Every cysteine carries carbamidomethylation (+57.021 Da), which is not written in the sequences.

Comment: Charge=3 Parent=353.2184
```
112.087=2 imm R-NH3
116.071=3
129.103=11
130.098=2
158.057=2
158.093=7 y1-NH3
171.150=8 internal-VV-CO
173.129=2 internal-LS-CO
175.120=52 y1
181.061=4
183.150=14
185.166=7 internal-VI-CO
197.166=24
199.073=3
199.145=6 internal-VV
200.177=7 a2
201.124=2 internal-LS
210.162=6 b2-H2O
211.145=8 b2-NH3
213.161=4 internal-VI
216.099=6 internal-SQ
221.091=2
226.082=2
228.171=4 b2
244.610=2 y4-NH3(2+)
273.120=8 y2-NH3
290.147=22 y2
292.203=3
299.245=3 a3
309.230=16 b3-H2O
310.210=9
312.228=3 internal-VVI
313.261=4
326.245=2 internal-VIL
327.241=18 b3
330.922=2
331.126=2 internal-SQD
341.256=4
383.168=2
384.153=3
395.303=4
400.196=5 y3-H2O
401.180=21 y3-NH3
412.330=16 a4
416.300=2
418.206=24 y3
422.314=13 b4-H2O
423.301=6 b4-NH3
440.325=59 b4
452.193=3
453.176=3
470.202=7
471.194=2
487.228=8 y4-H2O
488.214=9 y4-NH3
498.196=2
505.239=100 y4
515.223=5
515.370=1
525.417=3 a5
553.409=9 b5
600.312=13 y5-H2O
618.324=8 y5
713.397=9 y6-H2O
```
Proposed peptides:
* KVVILSQDR (very strong)
Mods: none | Molecular formula: C46H84N14O14 | Theoretical neutral mass: 1056.6291 Da | Mass error: +4.0 ppm | Protein: Uridine-cytidine kinase 1 (UCK1, Q9HA47) | Precursor neutral mass: 1056.633 Da

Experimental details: The sample originates from Homo sapiens. The peptides come from proteins digested with trypsin. Note that fragmentation was by HCD.